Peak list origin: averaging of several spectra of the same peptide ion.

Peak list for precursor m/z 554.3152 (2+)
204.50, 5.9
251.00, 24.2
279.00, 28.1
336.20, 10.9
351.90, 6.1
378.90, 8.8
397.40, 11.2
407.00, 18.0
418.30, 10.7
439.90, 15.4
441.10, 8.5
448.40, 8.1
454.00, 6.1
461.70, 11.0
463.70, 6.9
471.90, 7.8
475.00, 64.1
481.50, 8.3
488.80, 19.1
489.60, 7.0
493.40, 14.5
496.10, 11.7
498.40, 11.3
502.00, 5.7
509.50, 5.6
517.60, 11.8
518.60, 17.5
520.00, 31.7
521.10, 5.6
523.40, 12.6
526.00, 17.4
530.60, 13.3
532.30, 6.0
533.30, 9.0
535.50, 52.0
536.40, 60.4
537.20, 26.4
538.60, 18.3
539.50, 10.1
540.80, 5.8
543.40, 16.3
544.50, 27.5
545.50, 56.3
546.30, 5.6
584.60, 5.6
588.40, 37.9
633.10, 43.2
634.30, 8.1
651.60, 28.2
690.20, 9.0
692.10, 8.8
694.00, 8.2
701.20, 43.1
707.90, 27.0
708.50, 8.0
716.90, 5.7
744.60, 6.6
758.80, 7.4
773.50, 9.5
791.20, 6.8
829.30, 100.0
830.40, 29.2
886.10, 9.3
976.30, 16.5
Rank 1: MFGALLGTLGK (prob. 0.99)
Modifications: none; Chemical formula: C51H86N12O13S; Matched intensity: 47%; Bond coverage: 7 of 10; Source protein: Pinin homolog 1 (pnn1, Q10492); Species: Schizosaccharomyces pombe; Order not shown by the fragments: G3-A4, L9-K11
Fragment ions: y5 475.00, y6 588.40, y7 701.20, y9 829.30, y10 976.30, y10++ 488.80, b2 279.00, b4 407.00, b5 520.00, b6 633.10, b7 690.20, b8 791.20, b5-H2O 502.00, a2 251.00, a4 378.90, parent-H2O++ 545.50, b5 isotope 521.10, y9 isotope 830.40

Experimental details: Biological source: Schizosaccharomyces pombe. MS2 fragmentation method: CID. Fragment m/z values are accurate only to about 0.5.